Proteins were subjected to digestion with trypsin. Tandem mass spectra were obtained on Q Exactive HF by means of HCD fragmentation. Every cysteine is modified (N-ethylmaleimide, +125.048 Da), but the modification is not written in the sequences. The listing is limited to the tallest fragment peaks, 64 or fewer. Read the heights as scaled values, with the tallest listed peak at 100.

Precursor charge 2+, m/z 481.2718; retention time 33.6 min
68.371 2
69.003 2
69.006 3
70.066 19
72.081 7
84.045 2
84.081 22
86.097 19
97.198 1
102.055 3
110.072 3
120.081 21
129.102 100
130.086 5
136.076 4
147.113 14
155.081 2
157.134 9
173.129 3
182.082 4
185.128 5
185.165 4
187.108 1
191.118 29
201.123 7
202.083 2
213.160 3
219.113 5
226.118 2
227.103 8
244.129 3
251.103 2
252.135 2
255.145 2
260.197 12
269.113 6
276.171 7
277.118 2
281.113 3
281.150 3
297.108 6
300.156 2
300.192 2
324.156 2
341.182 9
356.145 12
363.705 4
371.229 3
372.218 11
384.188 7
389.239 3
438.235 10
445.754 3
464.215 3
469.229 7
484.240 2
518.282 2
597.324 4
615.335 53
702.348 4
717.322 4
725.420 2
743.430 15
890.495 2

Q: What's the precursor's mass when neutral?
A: 960.529 Da, i.e. (m/z − 1.00728) × 2.

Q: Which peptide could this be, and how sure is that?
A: AFKPEELK - 0.99

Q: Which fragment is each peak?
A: 129.10 [y1-H2O]; 615.34 [y5]; 191.12 [a2]; 84.08 [immonium K-NH3]; 120.08 [immonium F]; 70.07 [immonium P]; 86.10 [immonium L/I]; 743.43 [y6]; 147.11 [y1]; 356.15 [internal-PEE]; 260.20 [y2]; 372.22 [y6++]; 227.10 [internal-PE]; 276.17 [internal-FK]; 469.23 [internal-PEEL]; 219.11 [b2]; 130.09 [y1-NH3]; 702.35 [b6]; 363.71 [y6-NH3++]; 597.32 [y5-H2O]; 389.24 [y3]; 445.75 [y7++]; 371.23 [y3-H2O]; 102.06 [immonium E]; 518.28 [y4]; 484.24 [internal-KPEE]; 84.05 [immonium E-H2O]; 890.50 [y7]; 725.42 [y6-H2O]

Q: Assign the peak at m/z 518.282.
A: That's y4 at m/z 518.282, in other words the last 4 residues (EELK), charge 1+.

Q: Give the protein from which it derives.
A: Stress-induced protein 1 (sip-1, Q20363), residues 61 to 68.

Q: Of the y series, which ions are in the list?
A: y1, y2, y3, y4, y5, y6 and y7.

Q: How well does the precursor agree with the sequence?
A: We calculate m/z 481.2713, so the error is +1.1 ppm.